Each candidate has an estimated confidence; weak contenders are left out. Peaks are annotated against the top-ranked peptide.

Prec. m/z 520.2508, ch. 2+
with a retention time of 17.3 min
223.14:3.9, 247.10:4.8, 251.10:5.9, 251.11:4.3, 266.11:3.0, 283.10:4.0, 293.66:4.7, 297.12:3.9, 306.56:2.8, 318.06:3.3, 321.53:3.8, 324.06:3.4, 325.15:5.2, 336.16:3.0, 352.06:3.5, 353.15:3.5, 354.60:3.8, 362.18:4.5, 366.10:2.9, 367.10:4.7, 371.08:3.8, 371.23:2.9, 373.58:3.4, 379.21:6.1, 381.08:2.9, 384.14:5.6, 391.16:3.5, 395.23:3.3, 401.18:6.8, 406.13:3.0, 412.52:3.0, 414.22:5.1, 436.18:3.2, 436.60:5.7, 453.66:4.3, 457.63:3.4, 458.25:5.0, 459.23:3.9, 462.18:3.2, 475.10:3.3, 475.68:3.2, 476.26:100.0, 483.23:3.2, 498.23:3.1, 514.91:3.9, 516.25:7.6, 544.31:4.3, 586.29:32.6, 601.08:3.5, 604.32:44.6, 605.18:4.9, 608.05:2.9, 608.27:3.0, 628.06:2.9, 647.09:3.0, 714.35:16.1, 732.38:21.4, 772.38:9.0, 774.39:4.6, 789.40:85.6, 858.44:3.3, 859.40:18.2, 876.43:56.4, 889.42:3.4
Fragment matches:
476.26,y4
789.40,y7
876.43,y8
604.32,y5
732.38,y6
859.40,y8-NH3
772.38,y7-NH3
401.18,int. SGQQ
379.21,y3
251.10,b2
458.25,y4-H2O
362.18,y3-NH3
459.23,y4-NH3
436.18,b4
Candidates:
#1 YSGQQPFGR	99%
Theoretical neutral mass: 1038.4883 Da
Precursor error: -1.2 ppm
Intensity explained: 62%
Bond coverage: 6 of 8
Measured neutral mass: 1038.487 Da
Order not shown by the fragments: F7-R9

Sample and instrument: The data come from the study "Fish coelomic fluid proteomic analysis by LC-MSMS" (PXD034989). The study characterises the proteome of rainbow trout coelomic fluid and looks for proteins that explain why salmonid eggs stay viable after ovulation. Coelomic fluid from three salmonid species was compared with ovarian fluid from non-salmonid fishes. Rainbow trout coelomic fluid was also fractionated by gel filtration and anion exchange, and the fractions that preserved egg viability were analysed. The digest was prepared with trypsin. The instrument in this experiment was timsTOF Pro.